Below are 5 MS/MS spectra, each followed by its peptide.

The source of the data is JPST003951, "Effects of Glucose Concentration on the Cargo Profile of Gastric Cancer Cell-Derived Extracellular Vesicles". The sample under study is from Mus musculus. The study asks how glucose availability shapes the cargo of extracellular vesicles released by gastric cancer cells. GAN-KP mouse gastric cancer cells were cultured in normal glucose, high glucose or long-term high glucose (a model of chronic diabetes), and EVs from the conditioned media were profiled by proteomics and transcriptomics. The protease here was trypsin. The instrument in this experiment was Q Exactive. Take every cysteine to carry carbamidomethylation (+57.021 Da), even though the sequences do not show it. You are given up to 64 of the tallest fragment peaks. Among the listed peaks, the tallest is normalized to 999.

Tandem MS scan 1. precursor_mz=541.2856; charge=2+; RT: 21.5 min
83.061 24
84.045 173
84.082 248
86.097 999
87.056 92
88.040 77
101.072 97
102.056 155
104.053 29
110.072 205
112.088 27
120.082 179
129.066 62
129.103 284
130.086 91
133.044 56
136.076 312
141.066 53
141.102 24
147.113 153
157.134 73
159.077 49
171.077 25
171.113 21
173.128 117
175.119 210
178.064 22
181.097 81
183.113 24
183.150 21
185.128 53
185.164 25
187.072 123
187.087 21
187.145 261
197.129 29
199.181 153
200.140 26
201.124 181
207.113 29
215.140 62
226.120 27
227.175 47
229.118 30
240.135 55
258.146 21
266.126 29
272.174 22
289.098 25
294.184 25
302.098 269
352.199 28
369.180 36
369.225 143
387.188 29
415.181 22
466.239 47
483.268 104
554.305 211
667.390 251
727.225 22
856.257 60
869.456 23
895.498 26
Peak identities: 86.097: immonium L/I, 87.056: immonium N, 88.040: immonium D, 112.088: immonium R-NH3, 159.077: a2, 175.119: y1, 187.072: b2, 272.174: y2, 302.098: b3, 352.199: y3-NH3, 369.225: y3, 387.188: a4, 415.181: b4, 466.239: y4-NH3, 483.268: y4, 554.305: y5, 667.390: y6, 895.498: y8
Candidate: ADDILANPPR (0.99)
Mods: none
Theoretical neutral mass: 1080.5564 Da

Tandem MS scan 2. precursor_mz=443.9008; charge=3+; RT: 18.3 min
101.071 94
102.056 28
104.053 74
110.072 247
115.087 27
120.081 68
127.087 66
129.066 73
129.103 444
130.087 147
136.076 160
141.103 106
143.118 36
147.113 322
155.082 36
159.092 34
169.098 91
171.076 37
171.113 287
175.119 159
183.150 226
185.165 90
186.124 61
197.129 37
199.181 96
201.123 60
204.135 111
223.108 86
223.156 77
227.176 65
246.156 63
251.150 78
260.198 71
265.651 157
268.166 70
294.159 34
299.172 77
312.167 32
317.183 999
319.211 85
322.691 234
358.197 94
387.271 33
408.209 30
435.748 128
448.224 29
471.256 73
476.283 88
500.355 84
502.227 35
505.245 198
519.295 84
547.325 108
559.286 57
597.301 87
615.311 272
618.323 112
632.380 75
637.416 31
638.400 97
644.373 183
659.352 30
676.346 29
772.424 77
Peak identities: 104.053: immonium M, 129.103: y1-H2O, 130.087: y1-NH3, 147.113: y1, 186.124: y2-H2O, 204.135: y2, 223.108: b5²⁺, 268.166: int. LGP, 299.172: y3-H2O, 312.167: b4-H2O, 317.183: y3, 358.197: y7²⁺, 448.224: y4, 505.245: y5, 597.301: b7-H2O, 615.311: b7, 618.323: y6
Candidate: GSKGDLGPIGMP[+15.9949]GK (0.90); GSKGDLGPIGM[+15.9949]PGK (0.10)
Same sequence; the site is what is uncertain.
Mods: oxidation on P12
Theoretical neutral mass: 1328.6758 Da

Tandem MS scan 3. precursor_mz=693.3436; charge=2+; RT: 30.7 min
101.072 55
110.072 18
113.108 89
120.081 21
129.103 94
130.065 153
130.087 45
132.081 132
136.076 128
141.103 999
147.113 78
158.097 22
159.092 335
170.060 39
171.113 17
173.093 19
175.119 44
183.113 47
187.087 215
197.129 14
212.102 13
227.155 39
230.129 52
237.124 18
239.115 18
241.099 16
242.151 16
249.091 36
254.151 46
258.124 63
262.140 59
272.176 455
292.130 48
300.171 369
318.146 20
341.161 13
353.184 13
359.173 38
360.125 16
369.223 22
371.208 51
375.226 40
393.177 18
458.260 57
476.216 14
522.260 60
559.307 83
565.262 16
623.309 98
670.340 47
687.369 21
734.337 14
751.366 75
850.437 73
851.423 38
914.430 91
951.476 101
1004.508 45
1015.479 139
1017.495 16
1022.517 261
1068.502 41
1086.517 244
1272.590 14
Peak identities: 101.072: immonium Q, 129.103: y1-H2O, 130.087: y1-NH3, 136.076: immonium Y, 147.113: y1, 159.092: immonium W, 173.093: int. AT, 230.129: int. WA-CO, 249.091: int. TM[+15.9949], 258.124: int. WA, 262.140: y2, 272.176: a2, 292.130: int. YQ, 300.171: b2, 341.161: int. WAT-H2O, 359.173: int. WAT, 371.208: b3, 375.226: y3, 393.177: int. TYQ, 458.260: y4-CH4SO, 522.260: y4, 559.307: y5-CH4SO, 623.309: y5, 687.369: y6-CH4SO, 734.337: y6-NH3, 751.366: y6, 850.437: y7-CH4SO, 914.430: y7, 951.476: y8-CH4SO, 1015.479: y8, 1022.517: y9-CH4SO, 1068.502: y9-H2O, 1086.517: y9, 1272.590: y10
Candidate: IWATYQTM[+15.9949]LDK (0.99)
Mods: oxidation on M8
Theoretical neutral mass: 1384.6697 Da

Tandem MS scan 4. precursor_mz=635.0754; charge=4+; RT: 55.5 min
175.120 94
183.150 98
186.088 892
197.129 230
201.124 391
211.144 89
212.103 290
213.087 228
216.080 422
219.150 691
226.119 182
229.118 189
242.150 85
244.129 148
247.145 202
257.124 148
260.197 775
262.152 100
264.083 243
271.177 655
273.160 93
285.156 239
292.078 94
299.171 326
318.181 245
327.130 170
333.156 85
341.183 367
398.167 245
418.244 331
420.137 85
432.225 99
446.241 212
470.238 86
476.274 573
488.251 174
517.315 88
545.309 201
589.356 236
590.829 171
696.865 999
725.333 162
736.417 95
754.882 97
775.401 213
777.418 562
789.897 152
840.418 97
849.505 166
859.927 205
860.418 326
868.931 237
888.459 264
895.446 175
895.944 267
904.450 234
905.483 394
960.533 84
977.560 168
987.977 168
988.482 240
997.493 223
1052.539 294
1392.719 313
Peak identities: 186.088: b3, 201.124: int. IS, 213.087: int. DP, 219.150: int. FV-CO, 242.150: int. AGL, 244.129: int. DK, 247.145: int. FV, 257.124: int. GQA, 260.197: y2, 271.177: a4, 285.156: int. VGQ, 299.171: b4, 318.181: int. GLF, 333.156: int. FQG, 341.183: int. PDK, 418.244: a5, 432.225: int. FVGQ, 446.241: b5, 476.274: y4, 488.251: int. PDKF, 517.315: a6, 545.309: b6, 589.356: y5, 590.829: y10²⁺, 696.865: y12²⁺, 777.418: y7, 789.897: y14²⁺, 840.418: y15²⁺, 859.927: y16-H2O²⁺, 860.418: y16-NH3²⁺, 868.931: y16²⁺, 888.459: y8-NH3, 895.446: y17-H2O²⁺, 895.944: y17-NH3²⁺, 904.450: y17²⁺, 905.483: y8, 987.977: y19-H2O²⁺, 988.482: y19-NH3²⁺, 1052.539: y9, 1392.719: y12
Candidate: GAGLFVGQAGTADPDKFQGMISELK (0.99)
Mods: none
Theoretical neutral mass: 2536.2632 Da

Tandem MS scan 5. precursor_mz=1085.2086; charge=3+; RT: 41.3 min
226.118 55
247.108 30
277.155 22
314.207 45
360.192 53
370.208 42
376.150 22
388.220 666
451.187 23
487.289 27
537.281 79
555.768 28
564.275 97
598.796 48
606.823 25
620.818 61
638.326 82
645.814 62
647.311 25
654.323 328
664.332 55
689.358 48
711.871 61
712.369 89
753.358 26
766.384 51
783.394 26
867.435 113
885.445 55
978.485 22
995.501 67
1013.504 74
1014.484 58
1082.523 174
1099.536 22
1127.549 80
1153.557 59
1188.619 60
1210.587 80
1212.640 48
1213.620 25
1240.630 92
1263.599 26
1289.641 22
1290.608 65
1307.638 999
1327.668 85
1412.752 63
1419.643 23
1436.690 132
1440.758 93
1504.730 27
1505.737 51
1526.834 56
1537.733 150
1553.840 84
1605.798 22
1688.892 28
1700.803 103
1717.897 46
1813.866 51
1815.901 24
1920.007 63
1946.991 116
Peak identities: 226.118: int. PGA, 277.155: int. LY, 314.207: int. ISL, 537.281: y5, 555.768: b10-NH3²⁺, 564.275: b10²⁺, 620.818: b11²⁺, 638.326: y6, 645.814: y13-NH3²⁺, 654.323: y13²⁺, 664.332: b12²⁺, 711.871: b13-H2O²⁺, 712.369: b13-NH3²⁺, 766.384: y7, 867.435: y8, 885.445: b8, 995.501: y9, 1013.504: b9, 1082.523: y10, 1127.549: b10, 1153.557: y11, 1210.587: y12, 1212.640: a11, 1240.630: b11, 1289.641: y13-H2O, 1290.608: y13-NH3, 1307.638: y13, 1327.668: b12, 1412.752: a13, 1419.643: y14-NH3, 1436.690: y14, 1440.758: b13, 1537.733: y15, 1553.840: b14, 1700.803: y16, 1813.866: y17, 1946.991: b17
Candidate: LSEVRDGQQNISLLYTEPGASQTQTGASFR (0.99)
Mods: none
Theoretical neutral mass: 3252.6011 Da